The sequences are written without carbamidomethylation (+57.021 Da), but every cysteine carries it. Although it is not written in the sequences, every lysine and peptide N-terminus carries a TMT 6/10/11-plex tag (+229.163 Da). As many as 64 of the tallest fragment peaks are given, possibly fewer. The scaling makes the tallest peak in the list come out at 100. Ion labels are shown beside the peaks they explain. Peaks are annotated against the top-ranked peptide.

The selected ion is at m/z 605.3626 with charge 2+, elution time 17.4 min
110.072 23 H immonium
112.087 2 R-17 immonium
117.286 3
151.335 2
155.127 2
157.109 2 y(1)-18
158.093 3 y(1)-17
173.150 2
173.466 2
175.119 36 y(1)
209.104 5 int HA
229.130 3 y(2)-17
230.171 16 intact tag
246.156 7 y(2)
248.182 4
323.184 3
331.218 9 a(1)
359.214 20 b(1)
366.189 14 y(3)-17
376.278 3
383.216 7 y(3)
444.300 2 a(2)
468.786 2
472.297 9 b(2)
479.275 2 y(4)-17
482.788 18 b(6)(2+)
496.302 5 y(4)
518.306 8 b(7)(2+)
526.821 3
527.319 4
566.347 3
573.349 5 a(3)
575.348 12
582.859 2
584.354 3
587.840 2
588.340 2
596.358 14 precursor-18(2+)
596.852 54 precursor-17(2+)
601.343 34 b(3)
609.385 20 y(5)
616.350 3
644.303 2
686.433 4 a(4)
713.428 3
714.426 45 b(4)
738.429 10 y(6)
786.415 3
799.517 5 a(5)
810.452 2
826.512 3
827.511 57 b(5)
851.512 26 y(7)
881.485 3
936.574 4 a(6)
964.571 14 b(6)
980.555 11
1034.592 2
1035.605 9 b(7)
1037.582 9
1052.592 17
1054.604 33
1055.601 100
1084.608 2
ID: ELELIHAR
Chance of being right: 99%
PTMs: only the fixed ones | Chemical formula: C51[13C]4H93N14[15N]O15 | Precursor error: +2.2 ppm | Matched intensity: 66% | Neutral mass: 1208.711 Da | Residues whose order the peaks leave open: none

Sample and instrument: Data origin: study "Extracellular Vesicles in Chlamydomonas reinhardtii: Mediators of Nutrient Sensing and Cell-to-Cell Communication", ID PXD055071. Species of origin: Chlamydomonas reinhardtii. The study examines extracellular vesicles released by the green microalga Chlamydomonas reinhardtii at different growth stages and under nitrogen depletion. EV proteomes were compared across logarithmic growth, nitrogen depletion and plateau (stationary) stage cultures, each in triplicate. The proteins had been digested by trypsin. The measurements used Orbitrap Fusion as the mass spectrometer and HCD for fragmentation.